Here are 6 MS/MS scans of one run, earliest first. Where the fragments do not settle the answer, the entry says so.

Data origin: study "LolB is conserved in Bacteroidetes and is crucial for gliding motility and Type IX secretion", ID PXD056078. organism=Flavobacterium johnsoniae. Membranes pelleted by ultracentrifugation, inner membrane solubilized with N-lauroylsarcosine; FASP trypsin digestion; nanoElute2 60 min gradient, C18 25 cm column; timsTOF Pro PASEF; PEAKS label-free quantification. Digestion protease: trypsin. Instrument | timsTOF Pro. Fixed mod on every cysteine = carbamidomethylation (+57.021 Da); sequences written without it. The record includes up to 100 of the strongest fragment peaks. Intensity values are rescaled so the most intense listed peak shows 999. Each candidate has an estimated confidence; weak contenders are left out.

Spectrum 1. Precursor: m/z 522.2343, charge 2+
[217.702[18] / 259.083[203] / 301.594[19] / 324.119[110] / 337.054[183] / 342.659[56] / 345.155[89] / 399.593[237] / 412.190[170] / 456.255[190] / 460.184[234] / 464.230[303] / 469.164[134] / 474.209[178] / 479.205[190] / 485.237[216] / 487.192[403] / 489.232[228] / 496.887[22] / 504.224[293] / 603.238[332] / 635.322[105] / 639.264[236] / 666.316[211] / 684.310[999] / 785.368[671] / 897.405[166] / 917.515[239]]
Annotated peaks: y6^2 (342.659); y4 (464.230); y5-NH3 (504.224); y6-H2O (666.316); y6 (684.310); y7 (785.368)
Sequence: EETYGSTEK
ID confidence: very weak
Competing matches: none found

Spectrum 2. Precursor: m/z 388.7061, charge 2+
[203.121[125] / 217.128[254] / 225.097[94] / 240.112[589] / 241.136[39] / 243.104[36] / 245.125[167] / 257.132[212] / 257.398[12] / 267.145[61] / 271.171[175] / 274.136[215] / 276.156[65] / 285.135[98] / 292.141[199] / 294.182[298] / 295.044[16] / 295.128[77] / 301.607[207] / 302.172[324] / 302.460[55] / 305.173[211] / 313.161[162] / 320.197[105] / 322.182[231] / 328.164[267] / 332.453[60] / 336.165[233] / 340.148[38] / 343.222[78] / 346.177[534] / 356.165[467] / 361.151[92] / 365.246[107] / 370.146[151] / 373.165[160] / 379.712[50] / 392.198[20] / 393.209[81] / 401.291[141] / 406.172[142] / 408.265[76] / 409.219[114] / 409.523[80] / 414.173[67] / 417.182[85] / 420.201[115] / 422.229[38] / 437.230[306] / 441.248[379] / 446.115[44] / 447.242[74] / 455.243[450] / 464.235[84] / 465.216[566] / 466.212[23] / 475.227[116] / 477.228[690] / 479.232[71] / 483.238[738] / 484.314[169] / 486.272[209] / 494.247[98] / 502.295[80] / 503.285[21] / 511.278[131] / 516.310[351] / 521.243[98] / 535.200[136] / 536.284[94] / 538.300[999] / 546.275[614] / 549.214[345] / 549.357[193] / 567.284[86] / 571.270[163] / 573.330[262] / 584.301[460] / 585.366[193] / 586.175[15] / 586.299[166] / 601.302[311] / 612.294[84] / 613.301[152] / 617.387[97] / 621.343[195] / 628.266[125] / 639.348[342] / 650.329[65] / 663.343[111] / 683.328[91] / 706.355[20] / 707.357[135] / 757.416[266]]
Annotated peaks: nothing assigned
Sequence: no confident match

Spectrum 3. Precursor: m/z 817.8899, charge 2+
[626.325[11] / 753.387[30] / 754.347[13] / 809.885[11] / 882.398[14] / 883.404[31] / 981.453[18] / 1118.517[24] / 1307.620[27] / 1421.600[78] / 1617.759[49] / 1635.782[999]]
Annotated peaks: nothing assigned
Sequence: no reliable match

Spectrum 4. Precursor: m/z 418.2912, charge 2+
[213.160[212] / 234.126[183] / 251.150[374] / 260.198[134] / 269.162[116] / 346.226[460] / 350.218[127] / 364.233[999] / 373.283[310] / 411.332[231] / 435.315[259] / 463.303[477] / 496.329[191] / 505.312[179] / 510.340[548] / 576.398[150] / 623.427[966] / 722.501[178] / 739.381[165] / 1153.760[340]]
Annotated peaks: b2 (213.160); int(LH) (251.150); y2 (260.198); int(VLH) (350.218); int(LHL) (364.233); y3 (373.283); b4 (463.303); y4 (510.340); b5 (576.398); y5 (623.427); y6 (722.501)
Sequence: LVLHLLK
ID confidence: strong
Competing matches: none found
Share of listed intensity explained: 68%; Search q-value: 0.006; Residues whose order the peaks leave open: L6-K7

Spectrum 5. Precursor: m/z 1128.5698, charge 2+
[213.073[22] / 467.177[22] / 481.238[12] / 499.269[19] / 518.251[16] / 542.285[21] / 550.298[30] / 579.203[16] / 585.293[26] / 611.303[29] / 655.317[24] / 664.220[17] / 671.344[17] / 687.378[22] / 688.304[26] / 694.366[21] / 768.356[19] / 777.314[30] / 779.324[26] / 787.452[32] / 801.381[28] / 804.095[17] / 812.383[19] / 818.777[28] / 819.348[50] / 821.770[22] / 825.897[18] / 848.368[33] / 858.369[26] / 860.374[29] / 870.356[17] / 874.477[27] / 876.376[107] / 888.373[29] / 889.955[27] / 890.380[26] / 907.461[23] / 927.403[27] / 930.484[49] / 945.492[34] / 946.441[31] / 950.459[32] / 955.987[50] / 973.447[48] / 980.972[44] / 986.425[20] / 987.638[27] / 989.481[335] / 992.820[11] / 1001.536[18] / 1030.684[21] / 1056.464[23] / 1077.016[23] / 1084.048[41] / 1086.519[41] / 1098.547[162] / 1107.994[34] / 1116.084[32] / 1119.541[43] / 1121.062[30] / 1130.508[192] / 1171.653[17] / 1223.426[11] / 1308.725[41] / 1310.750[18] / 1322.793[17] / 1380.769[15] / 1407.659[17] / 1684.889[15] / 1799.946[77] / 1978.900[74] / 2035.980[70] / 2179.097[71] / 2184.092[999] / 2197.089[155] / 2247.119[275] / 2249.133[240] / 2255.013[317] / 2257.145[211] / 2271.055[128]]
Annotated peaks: nothing assigned
Sequence: unknown

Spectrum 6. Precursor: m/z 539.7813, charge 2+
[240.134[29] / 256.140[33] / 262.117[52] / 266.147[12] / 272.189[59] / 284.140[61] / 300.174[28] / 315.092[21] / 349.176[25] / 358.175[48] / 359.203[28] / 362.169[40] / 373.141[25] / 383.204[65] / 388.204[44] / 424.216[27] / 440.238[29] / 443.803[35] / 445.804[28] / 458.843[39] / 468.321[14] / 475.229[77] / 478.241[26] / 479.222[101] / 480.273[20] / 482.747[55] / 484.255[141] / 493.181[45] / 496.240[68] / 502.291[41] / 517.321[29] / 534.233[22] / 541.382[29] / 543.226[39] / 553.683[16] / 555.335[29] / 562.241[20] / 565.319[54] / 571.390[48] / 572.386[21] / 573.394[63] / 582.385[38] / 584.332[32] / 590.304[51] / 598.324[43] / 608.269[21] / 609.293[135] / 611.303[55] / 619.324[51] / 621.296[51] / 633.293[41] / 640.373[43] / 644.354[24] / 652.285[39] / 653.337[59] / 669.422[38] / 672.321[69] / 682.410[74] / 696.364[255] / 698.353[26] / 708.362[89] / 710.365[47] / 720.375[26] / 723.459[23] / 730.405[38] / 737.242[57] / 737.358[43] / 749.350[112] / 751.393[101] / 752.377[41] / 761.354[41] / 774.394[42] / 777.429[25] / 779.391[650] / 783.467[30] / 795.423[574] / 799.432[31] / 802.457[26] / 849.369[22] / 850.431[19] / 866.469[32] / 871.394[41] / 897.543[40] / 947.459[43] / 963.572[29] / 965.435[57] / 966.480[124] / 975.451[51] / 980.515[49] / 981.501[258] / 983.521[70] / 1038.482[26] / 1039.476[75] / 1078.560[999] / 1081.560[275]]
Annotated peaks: nothing assigned
Sequence: no reliable match